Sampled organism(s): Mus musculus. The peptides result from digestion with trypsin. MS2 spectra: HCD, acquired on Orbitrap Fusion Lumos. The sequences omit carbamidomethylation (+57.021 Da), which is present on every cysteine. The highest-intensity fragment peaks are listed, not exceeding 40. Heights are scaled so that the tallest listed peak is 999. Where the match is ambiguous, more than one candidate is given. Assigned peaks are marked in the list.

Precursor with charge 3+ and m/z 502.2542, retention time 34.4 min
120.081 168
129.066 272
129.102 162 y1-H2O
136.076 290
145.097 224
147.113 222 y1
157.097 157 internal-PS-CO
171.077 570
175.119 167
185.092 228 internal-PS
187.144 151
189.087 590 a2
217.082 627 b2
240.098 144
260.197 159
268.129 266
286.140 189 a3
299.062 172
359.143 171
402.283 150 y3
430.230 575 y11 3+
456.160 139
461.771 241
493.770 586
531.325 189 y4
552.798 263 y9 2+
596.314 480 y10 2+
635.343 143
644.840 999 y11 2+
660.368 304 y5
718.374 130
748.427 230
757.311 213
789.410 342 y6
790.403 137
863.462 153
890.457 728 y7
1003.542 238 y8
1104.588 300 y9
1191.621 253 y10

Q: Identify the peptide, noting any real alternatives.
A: TDPSTLTEEEVRK
Match confidence: 0.99